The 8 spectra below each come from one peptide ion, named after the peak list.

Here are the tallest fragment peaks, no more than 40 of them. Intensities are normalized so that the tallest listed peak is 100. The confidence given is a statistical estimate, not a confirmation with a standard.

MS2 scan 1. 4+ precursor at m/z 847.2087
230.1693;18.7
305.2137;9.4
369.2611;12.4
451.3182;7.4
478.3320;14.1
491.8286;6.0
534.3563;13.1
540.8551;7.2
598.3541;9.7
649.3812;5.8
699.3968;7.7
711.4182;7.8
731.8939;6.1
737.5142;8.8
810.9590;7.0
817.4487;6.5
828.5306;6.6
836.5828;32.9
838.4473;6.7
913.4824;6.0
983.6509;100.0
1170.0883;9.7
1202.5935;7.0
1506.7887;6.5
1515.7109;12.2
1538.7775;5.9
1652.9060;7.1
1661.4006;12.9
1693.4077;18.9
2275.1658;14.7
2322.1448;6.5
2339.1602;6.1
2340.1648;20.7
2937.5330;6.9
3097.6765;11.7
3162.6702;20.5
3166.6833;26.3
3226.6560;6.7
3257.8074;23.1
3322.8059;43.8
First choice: [TMTpro]-K[TMTpro]VFPPDEM[Oxidation]EQVSNK[TMTpro]DDM[Oxidation]K[TMTpro]
Assignment confidence: very likely, 90%
Precursor error: +0.2 ppm
Share of listed intensity explained: 43%
Backbone bonds with an ion: 8 of 17
Precursor neutral mass: 3384.806 Da
Fragment assignments: {"305.2137": "intact tag", "369.2611": "b(1) 2+", "451.3182": "y(1)", "534.3563": "y(2)-CH4SO", "540.8551": "b(4) 2+", "598.3541": "y(2)", "649.3812": "y(3)-CH4SO", "711.4182": "b(7) 2+", "737.5142": "b(1)", "836.5828": "b(2)", "913.4824": "b(10) 2+", "983.6509": "b(3)", "1693.4077": "precursor 2+", "2339.1602": "y(15)-CH4SO"}

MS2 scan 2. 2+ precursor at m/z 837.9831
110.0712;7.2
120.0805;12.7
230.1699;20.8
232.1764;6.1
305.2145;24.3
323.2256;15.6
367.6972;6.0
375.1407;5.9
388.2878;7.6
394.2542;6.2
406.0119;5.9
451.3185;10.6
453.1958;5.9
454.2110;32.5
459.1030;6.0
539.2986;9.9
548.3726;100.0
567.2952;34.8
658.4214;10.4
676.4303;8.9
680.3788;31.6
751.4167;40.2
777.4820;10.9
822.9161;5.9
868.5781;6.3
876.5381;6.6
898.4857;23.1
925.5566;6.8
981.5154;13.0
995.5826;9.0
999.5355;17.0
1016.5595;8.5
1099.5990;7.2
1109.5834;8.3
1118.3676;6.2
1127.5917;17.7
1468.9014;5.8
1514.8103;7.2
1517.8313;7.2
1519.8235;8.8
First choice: [+304.2071]-C[+45.9877]LLAFTQPK[+304.2071]
Assignment confidence: very likely, 90%
Precursor neutral mass: 1673.952 Da
Fragment assignments: {"120.0805": "F immonium", "305.2145": "intact tag", "451.3185": "y(1)", "454.2110": "b(1)", "539.2986": "a(2)", "548.3726": "y(2)", "567.2952": "b(2)", "658.4214": "y(3)-H2O", "676.4303": "y(3)", "680.3788": "b(3)", "751.4167": "b(4)", "777.4820": "y(4)", "898.4857": "b(5)", "981.5154": "b(6)-H2O", "995.5826": "y(6)", "999.5355": "b(6)", "1099.5990": "a(7)", "1109.5834": "b(7)-H2O", "1127.5917": "b(7)"}

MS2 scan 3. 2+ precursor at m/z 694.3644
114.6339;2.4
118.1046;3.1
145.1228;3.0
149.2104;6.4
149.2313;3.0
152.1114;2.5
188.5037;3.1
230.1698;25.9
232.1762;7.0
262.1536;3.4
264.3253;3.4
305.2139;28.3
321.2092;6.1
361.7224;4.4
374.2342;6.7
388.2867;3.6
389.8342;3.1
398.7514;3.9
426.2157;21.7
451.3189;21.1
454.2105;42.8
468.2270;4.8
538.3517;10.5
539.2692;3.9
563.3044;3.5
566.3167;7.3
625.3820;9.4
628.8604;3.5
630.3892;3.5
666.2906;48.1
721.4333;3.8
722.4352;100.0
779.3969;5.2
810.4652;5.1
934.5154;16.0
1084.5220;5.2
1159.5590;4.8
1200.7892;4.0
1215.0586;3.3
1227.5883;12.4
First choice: [+304.2071]-C[+45.9877]PDPSSK[+304.2071]
Assignment confidence: very likely, 90%
Precursor neutral mass: 1386.714 Da
Fragment assignments: {"305.2139": "intact tag", "361.7224": "y(4) 2+", "426.2157": "a(1)", "451.3189": "y(1)", "454.2105": "b(1)", "538.3517": "y(2)", "625.3820": "y(3)", "666.2906": "b(3)", "722.4352": "y(4)", "934.5154": "y(6)"}

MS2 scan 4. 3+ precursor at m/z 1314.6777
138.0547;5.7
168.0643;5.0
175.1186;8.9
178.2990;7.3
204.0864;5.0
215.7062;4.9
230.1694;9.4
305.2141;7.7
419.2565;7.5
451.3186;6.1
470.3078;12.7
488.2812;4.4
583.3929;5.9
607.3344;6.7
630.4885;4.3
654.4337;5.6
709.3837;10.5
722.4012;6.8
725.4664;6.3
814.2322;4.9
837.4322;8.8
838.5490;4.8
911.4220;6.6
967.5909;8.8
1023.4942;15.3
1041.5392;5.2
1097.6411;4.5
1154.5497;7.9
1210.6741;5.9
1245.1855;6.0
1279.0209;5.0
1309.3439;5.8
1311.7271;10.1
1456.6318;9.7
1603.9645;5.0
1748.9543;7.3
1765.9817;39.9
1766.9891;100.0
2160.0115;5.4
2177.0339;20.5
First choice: [TMTpro]-NSTTETTDGEDSSK[TMTpro]DPPFLTNEELAALPVVR
Assignment confidence: very likely, 90%
Precursor error: +1.9 ppm
Share of listed intensity explained: 46%
Backbone bonds with an ion: 14 of 30
Precursor neutral mass: 3941.011 Da
Fragment assignments: {"175.1186": "y(1)", "305.2141": "intact tag", "419.2565": "b(1)", "470.3078": "y(4)", "488.2812": "b(2)-H2O", "583.3929": "y(5)", "607.3344": "b(3)", "654.4337": "y(6)", "722.4012": "internal DSSK[TMTpro]", "725.4664": "y(7)", "837.4322": "b(5)", "838.5490": "y(8)", "967.5909": "y(9)", "1154.5497": "b(8)", "1210.6741": "y(11)", "1311.7271": "y(12)", "1748.9543": "y(16)-NH3", "1765.9817": "y(16)", "2160.0115": "b(15)-NH3", "2177.0339": "b(15)"}

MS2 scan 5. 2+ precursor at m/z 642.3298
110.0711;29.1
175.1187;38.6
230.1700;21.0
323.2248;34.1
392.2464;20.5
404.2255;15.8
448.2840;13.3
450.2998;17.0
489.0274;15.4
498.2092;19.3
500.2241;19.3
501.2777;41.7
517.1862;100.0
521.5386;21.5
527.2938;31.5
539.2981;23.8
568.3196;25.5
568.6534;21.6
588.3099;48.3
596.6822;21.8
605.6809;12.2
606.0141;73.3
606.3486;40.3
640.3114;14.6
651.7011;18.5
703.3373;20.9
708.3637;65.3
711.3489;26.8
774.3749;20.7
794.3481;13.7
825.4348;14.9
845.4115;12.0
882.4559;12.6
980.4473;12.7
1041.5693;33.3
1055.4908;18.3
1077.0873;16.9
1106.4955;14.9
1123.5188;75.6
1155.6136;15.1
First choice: [+304.2071]-SVC[+45.9877]ALGNNR
Assignment confidence: very likely, 90%
Precursor neutral mass: 1282.645 Da
Fragment assignments: {"175.1187": "y(1)", "392.2464": "b(1)", "640.3114": "b(3)", "711.3489": "b(4)"}

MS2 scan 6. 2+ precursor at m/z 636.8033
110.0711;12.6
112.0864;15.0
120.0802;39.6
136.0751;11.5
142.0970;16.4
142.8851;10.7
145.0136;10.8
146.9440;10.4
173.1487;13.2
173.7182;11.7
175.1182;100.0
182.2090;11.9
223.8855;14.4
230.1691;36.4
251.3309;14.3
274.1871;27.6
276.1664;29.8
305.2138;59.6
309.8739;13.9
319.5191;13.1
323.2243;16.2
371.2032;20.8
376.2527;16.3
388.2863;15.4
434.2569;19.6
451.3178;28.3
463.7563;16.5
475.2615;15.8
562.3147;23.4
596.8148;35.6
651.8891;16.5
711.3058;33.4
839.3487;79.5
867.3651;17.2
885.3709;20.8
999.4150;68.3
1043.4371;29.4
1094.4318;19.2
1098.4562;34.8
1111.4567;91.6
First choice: [+304.2071]-EQC[+45.9877]SSNVR
Assignment confidence: very likely, 90%
Precursor neutral mass: 1271.592 Da
Fragment assignments: {"112.0864": "R-NH3 immonium", "175.1182": "y(1)", "274.1871": "y(2)", "305.2138": "intact tag", "371.2032": "y(3)-NH3", "434.2569": "b(1)", "475.2615": "y(4)", "562.3147": "b(2)", "711.3058": "b(3)", "839.3487": "y(7)", "867.3651": "b(5)-H2O", "885.3709": "b(5)", "999.4150": "b(6)"}

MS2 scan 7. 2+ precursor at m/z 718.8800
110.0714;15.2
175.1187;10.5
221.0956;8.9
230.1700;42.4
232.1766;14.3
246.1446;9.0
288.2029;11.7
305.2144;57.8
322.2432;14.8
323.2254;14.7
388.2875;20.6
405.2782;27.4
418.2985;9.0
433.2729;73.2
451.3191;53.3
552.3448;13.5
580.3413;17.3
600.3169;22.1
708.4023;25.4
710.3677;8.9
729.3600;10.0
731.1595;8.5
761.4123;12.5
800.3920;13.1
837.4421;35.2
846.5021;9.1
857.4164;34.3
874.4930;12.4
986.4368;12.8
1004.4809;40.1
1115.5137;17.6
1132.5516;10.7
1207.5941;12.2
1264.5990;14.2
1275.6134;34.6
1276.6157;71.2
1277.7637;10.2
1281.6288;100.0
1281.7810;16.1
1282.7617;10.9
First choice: [+304.2071]-QFGAEC[+45.9877]K[+304.2071]
Assignment confidence: very likely, 90%
Precursor neutral mass: 1435.745 Da
Fragment assignments: {"305.2144": "intact tag", "405.2782": "a(1)", "433.2729": "b(1)", "451.3191": "y(1)", "552.3448": "a(2)", "580.3413": "b(2)", "600.3169": "y(2)", "708.4023": "b(4)", "710.3677": "precursor-NH3 2+", "729.3600": "y(3)", "800.3920": "y(4)", "837.4421": "b(5)", "857.4164": "y(5)", "986.4368": "b(6)", "1004.4809": "y(6)"}

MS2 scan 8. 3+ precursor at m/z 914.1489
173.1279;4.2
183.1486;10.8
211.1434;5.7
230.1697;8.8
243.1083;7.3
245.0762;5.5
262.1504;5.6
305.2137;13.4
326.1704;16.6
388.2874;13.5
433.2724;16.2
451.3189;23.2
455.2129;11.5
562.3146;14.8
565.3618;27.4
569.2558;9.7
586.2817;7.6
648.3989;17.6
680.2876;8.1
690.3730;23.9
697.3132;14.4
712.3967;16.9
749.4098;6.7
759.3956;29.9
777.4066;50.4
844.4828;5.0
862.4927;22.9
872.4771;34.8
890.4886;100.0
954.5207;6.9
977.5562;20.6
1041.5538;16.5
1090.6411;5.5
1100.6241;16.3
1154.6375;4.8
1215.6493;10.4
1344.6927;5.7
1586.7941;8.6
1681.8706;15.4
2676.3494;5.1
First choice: [TMTpro]-QEQSLPIDENQLSLEM[Oxidation]NK[TMTpro]
Assignment confidence: near certain, 99%
Precursor error: +0.1 ppm
Share of listed intensity explained: 91%
Backbone bonds with an ion: 14 of 17
Precursor neutral mass: 2739.425 Da
Fragment assignments: {"183.1486": "internal LP-CO", "211.1434": "internal LP", "243.1083": "internal NQ", "245.0762": "internal DE", "305.2137": "intact tag", "326.1704": "internal PID", "433.2724": "b(1)", "451.3189": "y(1)", "455.2129": "internal PIDE", "562.3146": "b(2)", "565.3618": "y(2)", "569.2558": "internal PIDEN", "648.3989": "y(3)-CH4SO", "690.3730": "b(3)", "697.3132": "internal PIDENQ", "712.3967": "y(3)", "749.4098": "a(4)", "759.3956": "b(4)-H2O", "777.4066": "b(4)", "862.4927": "a(5)", "872.4771": "b(5)-H2O", "890.4886": "b(5)", "954.5207": "y(5)", "977.5562": "y(6)-CH4SO", "1041.5538": "y(6)", "1090.6411": "y(7)-CH4SO", "1100.6241": "b(7)", "1154.6375": "y(7)", "1215.6493": "b(8)", "1344.6927": "b(9)", "1586.7941": "b(11)", "1681.8706": "b(12)-H2O"}

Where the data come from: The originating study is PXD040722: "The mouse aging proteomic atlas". The sample comes from Mus musculus. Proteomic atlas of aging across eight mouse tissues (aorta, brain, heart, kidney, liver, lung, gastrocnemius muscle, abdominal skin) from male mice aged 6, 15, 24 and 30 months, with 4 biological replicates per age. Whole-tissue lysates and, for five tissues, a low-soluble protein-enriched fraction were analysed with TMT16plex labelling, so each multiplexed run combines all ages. Enzyme: trypsin. The instrument was Orbitrap Fusion Lumos.